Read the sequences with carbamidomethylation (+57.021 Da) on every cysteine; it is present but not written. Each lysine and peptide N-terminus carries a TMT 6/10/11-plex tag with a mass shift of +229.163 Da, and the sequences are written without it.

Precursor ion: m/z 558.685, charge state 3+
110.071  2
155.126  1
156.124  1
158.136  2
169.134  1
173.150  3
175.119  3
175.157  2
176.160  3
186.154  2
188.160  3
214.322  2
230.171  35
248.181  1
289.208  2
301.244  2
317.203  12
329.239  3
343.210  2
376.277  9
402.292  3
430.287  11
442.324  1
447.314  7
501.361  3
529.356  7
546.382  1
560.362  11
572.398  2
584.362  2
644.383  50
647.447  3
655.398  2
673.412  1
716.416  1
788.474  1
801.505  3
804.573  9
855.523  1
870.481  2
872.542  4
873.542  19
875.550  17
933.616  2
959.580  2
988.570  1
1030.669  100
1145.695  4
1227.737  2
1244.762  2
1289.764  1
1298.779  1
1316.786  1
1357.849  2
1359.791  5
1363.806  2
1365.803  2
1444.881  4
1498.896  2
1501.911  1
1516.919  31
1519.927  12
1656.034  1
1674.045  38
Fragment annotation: 230.171 [whole tag] | 289.208 [a1] | 317.203 [b1] | 376.277 [y1] | 402.292 [a2] | 430.287 [b2] | 447.314 [y2] | 501.361 [a3] | 529.356 [b3] | 584.362 [internal-PEK] | 644.383 [b4] | 655.398 [internal-PEKA] | 804.573 [y3] | 870.481 [b6] | 933.616 [y4] | 1030.669 [y5] | 1145.695 [y6] | 1227.737 [b7] | 1244.762 [y7] | 1298.779 [b8] | 1357.849 [y8] | 1674.045 [prec]
Match: SLVDPEKAK (prob. 99%)
PTMs: only the fixed ones
Calculated mass: 1673.0332 Da
Intensity explained: 65%
Bond coverage: 8 of 8
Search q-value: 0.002
Protein match: Signal recognition particle subunit SRP72 (SRP72, O76094)
Location: 492-500
Species: Homo sapiens
Precursor neutral mass: 1673.033 Da
Termini: one end was not made by the enzyme

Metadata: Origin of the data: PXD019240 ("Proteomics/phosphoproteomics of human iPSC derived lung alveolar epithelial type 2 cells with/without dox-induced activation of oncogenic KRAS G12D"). The sample comes from Homo sapiens. Sample conditions: strain: iPSC line with NKX2-1 GFP and SFTPC tdTomato reporters; material: iPSC-derived alveolar epithelial type 2 cells; genotype: doxycycline-inducible KRAS G12D in AAVS1; extract: whole proteome; tmt mix: doxycycline vs vehicle. Cleaved with trypsin. The experiment used Q Exactive HF-X as its mass spectrometer. Note that fragments of known charge are reported as if singly charged.